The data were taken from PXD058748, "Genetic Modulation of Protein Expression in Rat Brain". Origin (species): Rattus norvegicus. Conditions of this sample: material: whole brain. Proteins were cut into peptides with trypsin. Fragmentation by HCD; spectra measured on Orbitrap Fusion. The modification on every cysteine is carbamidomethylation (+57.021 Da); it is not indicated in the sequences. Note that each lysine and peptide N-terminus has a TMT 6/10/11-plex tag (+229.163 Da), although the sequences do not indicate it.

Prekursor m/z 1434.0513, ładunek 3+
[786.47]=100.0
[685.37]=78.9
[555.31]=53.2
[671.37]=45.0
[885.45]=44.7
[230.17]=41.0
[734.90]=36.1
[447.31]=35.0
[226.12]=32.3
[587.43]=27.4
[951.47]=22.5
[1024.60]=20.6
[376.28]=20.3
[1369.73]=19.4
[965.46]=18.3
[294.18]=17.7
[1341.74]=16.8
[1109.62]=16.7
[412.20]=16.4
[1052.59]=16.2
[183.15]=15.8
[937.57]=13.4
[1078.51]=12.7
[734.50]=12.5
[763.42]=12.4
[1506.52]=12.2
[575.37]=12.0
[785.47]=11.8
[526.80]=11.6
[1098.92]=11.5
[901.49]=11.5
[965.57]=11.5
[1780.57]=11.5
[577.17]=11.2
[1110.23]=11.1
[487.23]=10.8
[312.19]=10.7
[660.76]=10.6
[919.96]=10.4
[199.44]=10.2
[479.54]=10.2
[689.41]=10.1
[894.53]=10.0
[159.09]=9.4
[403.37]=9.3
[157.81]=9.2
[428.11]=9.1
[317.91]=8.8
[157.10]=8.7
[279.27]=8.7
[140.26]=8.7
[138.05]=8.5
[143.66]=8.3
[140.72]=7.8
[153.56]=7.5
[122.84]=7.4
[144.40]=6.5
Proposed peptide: KFCASGPYVGEDCPQWMVPITISTSEDPNQAK (confident, 99%)
Chemical formula: C181[13C]12H298N43[15N]3O58S3 | Calculated mass: 4299.1259 Da | Mass error: +1.4 ppm | Intensity explained: 70% | Protein match: Aminopeptidase (Npepps, F1M9V7) | Residues: 526-557 | Species: Rattus norvegicus | Observed mass: 4299.132 Da | Residues the ladder does not order: P7-Y8, E11-D12, P14-E26
Peaks accounted for: 157.10 -> internal-VG, 159.09 -> imm. W, 226.12 -> internal-PQ, 230.17 -> intact tag, 294.18 -> internal-PIT-H2O, 312.19 -> internal-PIT, 376.28 -> y(1), 412.20 -> internal-PQW, 447.31 -> y(2), 526.80 -> b(5)^2+, 555.31 -> b(6)^2+, 575.37 -> y(3), 587.43 -> b(1), 685.37 -> b(8)^2+, 689.41 -> y(4), 734.50 -> b(2), 734.90 -> b(9)^2+, 763.42 -> b(10)^2+, 786.47 -> y(5), 885.45 -> b(12)^2+, 894.53 -> b(3), 901.49 -> y(6), 937.57 -> a(4), 965.46 -> b(13)^2+, 965.57 -> b(4), 1024.60 -> a(5), 1052.59 -> b(5), 1109.62 -> b(6), 1341.74 -> a(8), 1369.73 -> b(8)